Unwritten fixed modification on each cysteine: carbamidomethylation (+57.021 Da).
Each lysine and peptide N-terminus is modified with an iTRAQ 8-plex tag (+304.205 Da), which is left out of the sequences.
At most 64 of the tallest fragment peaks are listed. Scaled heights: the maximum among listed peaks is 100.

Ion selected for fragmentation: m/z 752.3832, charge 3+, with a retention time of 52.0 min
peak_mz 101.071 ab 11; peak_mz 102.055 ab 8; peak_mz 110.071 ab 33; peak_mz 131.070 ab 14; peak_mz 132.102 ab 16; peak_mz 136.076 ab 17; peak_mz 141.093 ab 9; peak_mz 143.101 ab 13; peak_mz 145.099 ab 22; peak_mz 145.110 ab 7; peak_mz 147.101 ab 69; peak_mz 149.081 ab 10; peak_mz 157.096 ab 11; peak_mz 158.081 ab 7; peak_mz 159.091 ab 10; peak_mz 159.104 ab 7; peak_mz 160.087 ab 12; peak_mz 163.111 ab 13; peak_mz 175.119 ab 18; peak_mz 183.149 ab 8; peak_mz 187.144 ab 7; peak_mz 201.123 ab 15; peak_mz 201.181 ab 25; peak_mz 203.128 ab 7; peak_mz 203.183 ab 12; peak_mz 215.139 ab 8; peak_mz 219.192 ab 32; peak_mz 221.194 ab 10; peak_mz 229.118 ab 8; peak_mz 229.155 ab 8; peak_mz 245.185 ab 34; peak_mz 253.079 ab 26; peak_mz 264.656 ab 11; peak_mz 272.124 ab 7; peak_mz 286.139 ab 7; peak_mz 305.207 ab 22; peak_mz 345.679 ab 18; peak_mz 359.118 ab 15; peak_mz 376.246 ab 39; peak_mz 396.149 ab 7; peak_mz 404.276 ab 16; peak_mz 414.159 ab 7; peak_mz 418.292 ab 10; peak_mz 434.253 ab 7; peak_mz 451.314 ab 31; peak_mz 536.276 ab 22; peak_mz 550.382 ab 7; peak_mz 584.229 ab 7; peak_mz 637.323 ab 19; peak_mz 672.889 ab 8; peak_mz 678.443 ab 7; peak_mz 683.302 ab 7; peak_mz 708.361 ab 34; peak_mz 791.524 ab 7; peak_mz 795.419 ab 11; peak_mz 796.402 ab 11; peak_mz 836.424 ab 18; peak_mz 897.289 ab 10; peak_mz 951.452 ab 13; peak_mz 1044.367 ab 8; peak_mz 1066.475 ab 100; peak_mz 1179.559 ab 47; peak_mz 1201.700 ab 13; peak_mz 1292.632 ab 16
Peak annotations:
132.102 y1
245.185 y2
376.246 b1
536.276 b2
637.323 b3
708.361 b4
836.424 b5
951.452 b6
1066.475 b7
1179.559 b8
1292.632 b9
286.139 internal IGD
359.118 internal QDD
101.071 immonium Q
Proposed sequence: ACTAQDDIIGDGTTSTVLL 0.99
Modifications: only the fixed ones
Elemental formula: C87[13C]7H159N24[15N]O36S
Monoisotopic mass: 2254.1305 Da
Precursor error: -1.2 ppm
Matched intensity: 37%
Bond coverage: 11 of 18
Protein: T-complex protein 1 subunit zeta (C7M84_002812, A0A423TPV2)
Neutral mass: 2254.128 Da
Peptide ends: one end was not made by the enzyme
Order not shown by the fragments: G10-V17

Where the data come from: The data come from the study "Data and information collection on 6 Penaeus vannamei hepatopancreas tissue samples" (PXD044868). In terms of species, the sample is from Penaeus vannamei. Sample details: material: hepatopancreas; treatment: white spot syndrome virus infection; time: 12 h post infection. Enzyme: trypsin. Run on Q Exactive HF.